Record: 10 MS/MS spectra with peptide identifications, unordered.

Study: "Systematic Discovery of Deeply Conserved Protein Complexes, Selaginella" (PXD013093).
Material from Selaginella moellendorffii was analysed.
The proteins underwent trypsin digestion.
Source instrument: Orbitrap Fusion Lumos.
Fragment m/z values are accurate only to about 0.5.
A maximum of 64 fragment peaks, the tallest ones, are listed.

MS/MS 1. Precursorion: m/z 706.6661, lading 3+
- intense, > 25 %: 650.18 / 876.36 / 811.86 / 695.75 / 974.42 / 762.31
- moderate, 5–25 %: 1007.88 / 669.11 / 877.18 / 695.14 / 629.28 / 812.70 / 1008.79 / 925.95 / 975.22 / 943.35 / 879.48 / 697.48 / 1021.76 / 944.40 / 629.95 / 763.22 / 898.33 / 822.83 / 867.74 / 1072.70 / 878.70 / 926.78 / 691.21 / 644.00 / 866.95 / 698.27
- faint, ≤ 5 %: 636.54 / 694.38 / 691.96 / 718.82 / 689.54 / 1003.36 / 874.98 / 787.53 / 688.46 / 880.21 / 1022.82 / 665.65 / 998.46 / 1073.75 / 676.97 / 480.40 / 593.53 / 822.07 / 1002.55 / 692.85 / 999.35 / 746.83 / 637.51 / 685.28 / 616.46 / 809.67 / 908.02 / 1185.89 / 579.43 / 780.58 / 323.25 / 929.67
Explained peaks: 762.31 = y6-H2O or y12²⁺ | 811.86 = y13²⁺ | 876.36 = y14²⁺ | 974.42 = y16²⁺ | 1002.55 = y17²⁺
Peptide candidates: {"NGPVEVSYTVYEDFAHYK": "confident"}
PTMs: none
Mass error: +1.1 ppm

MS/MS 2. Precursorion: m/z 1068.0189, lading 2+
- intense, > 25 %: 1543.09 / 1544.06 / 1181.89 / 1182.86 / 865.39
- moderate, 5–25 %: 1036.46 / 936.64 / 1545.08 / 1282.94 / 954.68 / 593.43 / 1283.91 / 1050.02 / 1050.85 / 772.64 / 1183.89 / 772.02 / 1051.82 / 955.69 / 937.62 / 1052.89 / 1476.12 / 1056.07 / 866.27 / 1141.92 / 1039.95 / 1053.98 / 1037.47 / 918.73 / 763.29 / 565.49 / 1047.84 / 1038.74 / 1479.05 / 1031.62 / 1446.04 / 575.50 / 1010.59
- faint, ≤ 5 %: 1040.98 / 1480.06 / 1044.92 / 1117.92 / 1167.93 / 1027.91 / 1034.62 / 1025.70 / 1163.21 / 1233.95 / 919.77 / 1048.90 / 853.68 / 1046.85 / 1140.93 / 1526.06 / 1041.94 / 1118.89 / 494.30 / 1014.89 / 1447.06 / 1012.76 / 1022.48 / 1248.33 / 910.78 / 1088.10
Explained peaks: 565.49 = a5 | 575.50 = b5-H2O | 593.43 = b5 | 772.02 = y13²⁺ | 853.68 = b7 | 865.39 = y14²⁺ | 910.78 = y7 | 936.64 = b8-H2O | 937.62 = b8-H2O+i | 954.68 = b8 | 955.69 = b8+i | 1181.89 = y10 | 1182.86 = y10+i | 1282.94 = y11 | 1283.91 = y11+i | 1446.04 = y12 | 1447.06 = y12+i | 1526.06 = y13-NH3 | 1543.09 = y13 | 1544.06 = y13+i
Peptide candidates: {"VGSYWPYTPSSQM[Oxidation]LYALR": "fairly confident"}
PTMs: oxidation on M13
Mass error: +1.8 ppm

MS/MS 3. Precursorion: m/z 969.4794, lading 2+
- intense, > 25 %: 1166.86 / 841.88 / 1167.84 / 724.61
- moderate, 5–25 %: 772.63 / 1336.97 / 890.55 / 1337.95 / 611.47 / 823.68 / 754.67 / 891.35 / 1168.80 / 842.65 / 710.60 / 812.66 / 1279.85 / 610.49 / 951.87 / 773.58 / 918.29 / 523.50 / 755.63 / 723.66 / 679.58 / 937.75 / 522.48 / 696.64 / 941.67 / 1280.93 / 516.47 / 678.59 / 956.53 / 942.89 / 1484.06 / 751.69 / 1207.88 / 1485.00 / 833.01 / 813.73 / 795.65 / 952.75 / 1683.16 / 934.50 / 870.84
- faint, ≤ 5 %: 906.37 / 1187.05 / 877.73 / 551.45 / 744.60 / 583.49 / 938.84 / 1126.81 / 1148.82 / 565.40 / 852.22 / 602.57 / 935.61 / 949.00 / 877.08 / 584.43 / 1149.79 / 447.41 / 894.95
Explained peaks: 551.45 = y4 | 602.57 = b7 | 744.60 = a9 | 754.67 = b9-H2O | 755.63 = y6 | 772.63 = b9 | 773.58 = b9+i | 795.65 = y7-NH3 | 812.66 = y7 | 813.73 = y7+i | 841.88 = y15²⁺ | 877.08 = y16²⁺ | 941.67 = y8 | 1126.81 = b12 | 1148.82 = y10-H2O | 1166.86 = y10 | 1167.84 = y10+i | 1279.85 = y11 | 1280.93 = y11+i | 1336.97 = y12 | 1337.95 = y12+i | 1484.06 = y13 | 1485.00 = y13+i
Peptide candidates: {"AGGAPTFGLPQEGGFYVNR": "confident"}
PTMs: none
Mass error: +0.6 ppm

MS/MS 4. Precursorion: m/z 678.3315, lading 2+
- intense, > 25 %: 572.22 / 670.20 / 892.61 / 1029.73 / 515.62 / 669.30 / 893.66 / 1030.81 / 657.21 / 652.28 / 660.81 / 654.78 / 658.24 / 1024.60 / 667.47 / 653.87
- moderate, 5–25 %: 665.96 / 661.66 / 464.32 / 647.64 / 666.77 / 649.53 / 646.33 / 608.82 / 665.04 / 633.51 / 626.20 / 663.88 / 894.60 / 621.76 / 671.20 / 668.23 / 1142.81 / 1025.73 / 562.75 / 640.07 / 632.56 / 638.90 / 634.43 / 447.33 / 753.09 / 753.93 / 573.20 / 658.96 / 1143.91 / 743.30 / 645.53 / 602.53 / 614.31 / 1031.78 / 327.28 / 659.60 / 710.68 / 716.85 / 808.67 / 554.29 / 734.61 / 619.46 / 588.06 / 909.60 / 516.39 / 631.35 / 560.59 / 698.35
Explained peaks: 327.28 = b3 | 447.33 = y4 or b4-NH3 | 464.32 = b4 | 515.62 = y10²⁺ | 572.22 = y11²⁺ | 633.51 = y6 | 669.30 = p-H2O²⁺ | 892.61 = y9 | 893.66 = y9+i | 909.60 = b9 | 1024.60 = b10 | 1025.73 = b10+i | 1029.73 = y10 | 1030.81 = y10+i | 1142.81 = y11 | 1143.91 = y11+i
Peptide candidates: {"NVIHGSDSVDNAK": "confident"}
PTMs: none
Mass error: +0.5 ppm

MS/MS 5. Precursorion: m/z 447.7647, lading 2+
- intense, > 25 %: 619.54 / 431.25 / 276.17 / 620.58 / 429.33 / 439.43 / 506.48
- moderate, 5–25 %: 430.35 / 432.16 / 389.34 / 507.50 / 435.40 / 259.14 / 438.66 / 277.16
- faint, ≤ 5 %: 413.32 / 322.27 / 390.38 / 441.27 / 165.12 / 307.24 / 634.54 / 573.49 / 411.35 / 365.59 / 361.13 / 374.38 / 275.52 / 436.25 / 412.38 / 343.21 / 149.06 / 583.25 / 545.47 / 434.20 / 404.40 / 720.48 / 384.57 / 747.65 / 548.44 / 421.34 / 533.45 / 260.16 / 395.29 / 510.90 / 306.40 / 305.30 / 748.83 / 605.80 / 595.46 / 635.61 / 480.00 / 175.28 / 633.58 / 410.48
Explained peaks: 259.14 = b2-NH3 | 276.17 = b2 | 322.27 = y2 | 374.38 = y6²⁺ | 389.34 = b3 | 390.38 = b3+i | 435.40 = y3 | 436.25 = y3+i | 506.48 = y4 | 507.50 = y4+i | 573.49 = b5 | 619.54 = y5 | 620.58 = y5+i
Peptide candidates: {"FQLALFR": "confident"}
PTMs: none
Mass error: +2.8 ppm

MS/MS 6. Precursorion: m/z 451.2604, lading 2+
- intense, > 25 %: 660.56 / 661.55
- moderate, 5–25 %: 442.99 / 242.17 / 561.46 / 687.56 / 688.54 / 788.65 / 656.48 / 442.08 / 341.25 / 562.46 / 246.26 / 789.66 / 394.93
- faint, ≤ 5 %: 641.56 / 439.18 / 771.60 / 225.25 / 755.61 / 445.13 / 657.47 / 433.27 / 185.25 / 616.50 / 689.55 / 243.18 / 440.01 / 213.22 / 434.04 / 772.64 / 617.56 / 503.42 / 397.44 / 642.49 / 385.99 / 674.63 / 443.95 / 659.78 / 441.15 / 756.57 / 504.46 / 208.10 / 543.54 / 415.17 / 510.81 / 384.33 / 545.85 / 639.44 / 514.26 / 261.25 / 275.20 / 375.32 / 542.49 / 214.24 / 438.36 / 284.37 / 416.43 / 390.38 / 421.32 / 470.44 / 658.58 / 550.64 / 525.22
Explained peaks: 225.25 = b2-NH3 | 242.17 = b2 | 246.26 = y2 | 341.25 = b3 | 394.93 = y6²⁺ | 561.46 = y4 | 562.46 = y4+i | 656.48 = b5 | 657.47 = b5+i | 660.56 = y5 | 661.55 = y5+i | 755.61 = b6 | 756.57 = b6+i | 771.60 = y6-NH3 | 772.64 = y6-NH3+i | 788.65 = y6 | 789.66 = y6+i
Peptide candidates: {"IQVWEVK": "confident"}
PTMs: none
Mass error: -0.7 ppm

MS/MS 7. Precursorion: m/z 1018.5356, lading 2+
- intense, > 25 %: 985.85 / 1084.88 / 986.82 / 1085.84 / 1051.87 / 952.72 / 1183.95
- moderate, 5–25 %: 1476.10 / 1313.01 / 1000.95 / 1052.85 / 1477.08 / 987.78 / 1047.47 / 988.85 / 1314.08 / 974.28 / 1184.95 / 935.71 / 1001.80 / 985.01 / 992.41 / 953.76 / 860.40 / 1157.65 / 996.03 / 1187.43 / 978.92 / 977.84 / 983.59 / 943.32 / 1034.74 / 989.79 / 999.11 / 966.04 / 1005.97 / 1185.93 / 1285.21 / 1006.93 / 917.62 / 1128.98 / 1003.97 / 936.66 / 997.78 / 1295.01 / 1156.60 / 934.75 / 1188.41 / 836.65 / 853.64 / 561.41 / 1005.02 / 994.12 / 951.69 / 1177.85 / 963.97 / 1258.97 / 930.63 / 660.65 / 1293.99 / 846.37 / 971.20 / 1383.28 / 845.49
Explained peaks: 561.41 = b5 | 660.65 = y6 | 836.65 = b7-NH3 | 853.64 = b7 | 934.75 = b8-H2O | 935.71 = b8-NH3 | 936.66 = b8-NH3+i | 952.72 = b8 | 953.76 = b8+i | 985.85 = y9 | 986.82 = y9+i | 1034.74 = b9-NH3 | 1051.87 = b9 | 1052.85 = b9+i | 1084.88 = y10 | 1085.84 = y10+i | 1183.95 = y11 | 1184.95 = y11+i | 1295.01 = y12-H2O | 1313.01 = y12 | 1314.08 = y12+i | 1476.10 = y13 | 1477.08 = y13+i
Peptide candidates: {"M[Oxidation]VSNLYEVVPDILLETGK": "fairly confident"}
PTMs: oxidation on M1
Mass error: +0.9 ppm

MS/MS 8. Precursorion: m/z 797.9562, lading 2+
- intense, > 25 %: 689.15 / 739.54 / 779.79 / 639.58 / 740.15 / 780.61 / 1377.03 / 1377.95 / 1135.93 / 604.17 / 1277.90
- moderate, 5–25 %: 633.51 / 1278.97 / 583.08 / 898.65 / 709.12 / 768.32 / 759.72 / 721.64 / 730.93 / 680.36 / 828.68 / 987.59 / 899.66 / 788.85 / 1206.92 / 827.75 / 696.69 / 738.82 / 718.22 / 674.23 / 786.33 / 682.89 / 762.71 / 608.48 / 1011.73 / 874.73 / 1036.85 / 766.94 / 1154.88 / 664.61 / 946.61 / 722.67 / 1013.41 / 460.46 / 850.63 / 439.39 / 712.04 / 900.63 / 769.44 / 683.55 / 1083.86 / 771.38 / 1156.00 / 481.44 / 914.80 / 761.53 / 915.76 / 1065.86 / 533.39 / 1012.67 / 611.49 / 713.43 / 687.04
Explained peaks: 460.46 = y5 | 608.48 = b7 | 721.64 = b8 | 722.67 = b8+i | 759.72 = y8 | 874.73 = y9 | 987.59 = y10 | 1036.85 = b11 | 1135.93 = b12 | 1206.92 = b13 | 1277.90 = b14 | 1278.97 = b14+i | 1377.03 = b15 | 1377.95 = b15+i
Peptide candidates: {"VLPGVAALDEAVAAVTV": "fairly confident"}
PTMs: none
Mass error: +0.0 ppm

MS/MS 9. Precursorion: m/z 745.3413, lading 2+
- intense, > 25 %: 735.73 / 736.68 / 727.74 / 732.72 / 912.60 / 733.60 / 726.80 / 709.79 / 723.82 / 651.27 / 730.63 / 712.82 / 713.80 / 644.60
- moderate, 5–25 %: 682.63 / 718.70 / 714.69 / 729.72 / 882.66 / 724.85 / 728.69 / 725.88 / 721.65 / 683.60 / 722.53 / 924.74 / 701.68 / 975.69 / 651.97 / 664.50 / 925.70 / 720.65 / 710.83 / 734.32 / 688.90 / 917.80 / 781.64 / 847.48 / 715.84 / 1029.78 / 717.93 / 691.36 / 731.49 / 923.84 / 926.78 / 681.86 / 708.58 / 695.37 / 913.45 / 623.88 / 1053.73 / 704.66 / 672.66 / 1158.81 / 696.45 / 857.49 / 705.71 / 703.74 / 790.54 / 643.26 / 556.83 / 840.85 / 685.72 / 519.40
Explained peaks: 519.40 = y5 | 691.36 = b6-H2O
Peptide candidates: {"TTEM[Oxidation]ETVYDLGSK": "fairly confident"}
PTMs: oxidation on M4
Mass error: +1.8 ppm

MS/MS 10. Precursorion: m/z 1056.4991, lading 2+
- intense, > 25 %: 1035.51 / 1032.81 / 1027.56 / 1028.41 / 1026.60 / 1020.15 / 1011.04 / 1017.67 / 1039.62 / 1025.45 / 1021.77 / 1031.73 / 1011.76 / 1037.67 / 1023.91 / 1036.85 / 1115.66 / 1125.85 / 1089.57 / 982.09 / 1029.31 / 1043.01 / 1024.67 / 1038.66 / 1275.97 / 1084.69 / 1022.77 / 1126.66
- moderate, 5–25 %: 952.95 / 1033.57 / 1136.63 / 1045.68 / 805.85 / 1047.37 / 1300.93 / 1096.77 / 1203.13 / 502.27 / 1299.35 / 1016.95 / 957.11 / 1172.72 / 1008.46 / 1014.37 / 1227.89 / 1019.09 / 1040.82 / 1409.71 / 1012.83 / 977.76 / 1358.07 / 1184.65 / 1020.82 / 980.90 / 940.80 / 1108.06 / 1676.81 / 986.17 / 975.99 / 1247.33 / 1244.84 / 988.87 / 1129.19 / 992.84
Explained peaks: 1027.56 = y9 | 1028.41 = y9+i | 1047.37 = p-H2O²⁺
Peptide candidates: {"DSGGADGPVETVSTQQDIHAK": "fairly confident"}
PTMs: none
Mass error: +3.3 ppm